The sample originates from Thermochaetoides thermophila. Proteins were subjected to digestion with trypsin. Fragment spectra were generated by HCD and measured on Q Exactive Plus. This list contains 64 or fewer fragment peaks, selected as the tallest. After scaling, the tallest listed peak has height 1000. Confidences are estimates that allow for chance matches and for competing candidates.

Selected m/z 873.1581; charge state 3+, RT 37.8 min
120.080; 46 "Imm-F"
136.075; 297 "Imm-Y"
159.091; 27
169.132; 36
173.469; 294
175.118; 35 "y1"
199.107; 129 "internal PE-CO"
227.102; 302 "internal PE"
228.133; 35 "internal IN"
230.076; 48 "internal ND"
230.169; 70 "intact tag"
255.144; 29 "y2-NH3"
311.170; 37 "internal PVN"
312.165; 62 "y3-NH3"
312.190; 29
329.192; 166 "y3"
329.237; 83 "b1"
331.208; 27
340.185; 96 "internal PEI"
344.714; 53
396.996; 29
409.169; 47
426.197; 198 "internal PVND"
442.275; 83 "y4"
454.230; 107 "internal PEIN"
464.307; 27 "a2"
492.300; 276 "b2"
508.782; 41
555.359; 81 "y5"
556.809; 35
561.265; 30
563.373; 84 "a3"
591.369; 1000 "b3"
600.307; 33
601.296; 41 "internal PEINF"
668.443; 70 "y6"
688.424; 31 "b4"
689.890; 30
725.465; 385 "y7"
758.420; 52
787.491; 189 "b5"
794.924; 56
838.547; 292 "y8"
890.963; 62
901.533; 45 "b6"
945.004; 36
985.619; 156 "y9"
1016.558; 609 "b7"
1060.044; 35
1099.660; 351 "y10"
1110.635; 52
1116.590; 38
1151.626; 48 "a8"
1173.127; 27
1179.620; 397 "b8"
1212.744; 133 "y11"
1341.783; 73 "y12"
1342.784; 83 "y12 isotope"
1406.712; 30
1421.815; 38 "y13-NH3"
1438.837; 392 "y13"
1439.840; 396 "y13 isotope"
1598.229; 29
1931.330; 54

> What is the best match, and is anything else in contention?
[TMT6plex]-VYVPVNDYPEINFIGLLIGPR, confident, 99%

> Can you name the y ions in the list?
y1, y3, y4, y5, y6, y7, y8, y9, y10, y11, y12 and y13.

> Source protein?
Branchpoint-bridging protein (CTHT_0068240, G0SH06, Chaetomium thermophilum), residues 185 to 205.

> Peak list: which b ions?
b1, b2, b3, b4, b5, b6, b7 and b8.